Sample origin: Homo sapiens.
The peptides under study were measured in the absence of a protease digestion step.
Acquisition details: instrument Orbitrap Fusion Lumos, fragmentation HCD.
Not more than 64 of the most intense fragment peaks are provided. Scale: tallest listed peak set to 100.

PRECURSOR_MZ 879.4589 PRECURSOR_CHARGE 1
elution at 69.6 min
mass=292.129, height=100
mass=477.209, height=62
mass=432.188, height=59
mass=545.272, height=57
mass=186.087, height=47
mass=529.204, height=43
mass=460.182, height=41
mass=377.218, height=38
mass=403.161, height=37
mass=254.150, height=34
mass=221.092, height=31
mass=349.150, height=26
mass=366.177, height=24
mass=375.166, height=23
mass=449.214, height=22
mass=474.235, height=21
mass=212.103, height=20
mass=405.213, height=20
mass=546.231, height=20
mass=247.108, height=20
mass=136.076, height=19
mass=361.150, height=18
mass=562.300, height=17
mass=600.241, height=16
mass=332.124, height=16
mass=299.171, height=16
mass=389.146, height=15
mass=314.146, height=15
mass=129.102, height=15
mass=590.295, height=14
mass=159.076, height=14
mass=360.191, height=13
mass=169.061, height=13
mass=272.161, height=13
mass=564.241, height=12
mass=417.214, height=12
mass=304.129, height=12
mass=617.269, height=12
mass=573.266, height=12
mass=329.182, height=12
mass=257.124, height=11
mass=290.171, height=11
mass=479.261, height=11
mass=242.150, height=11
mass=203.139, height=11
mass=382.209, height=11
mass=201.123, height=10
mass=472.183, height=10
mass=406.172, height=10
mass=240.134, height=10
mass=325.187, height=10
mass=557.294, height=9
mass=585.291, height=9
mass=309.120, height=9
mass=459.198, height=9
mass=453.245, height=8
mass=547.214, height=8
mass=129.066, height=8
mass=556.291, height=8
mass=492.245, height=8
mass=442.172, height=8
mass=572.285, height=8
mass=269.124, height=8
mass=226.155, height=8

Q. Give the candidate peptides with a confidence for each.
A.
1. GQYGAISAL (high)

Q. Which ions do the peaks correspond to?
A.
internal-YGA 292.129
b5 477.209
b2 186.087
b5-NH3 460.182
b3 349.150
a5 449.214
internal-YGAI 405.213
Imm-Y 136.076
a6 562.300
b4-NH3 389.146
b6 590.295
y3-H2O 272.161
b6-NH3 573.266
internal-GAIS 329.182
y3 290.171
internal-GAI 242.150
y2 203.139
b4 406.172
b5-H2O 459.198
b6-H2O 572.285

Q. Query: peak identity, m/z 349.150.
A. What appears at m/z 349.150 is b3, namely the first 3 residues (GQY), charge 1+.

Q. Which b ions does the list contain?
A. b2, b3, b4, b5 and b6.

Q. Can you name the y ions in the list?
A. y2 and y3.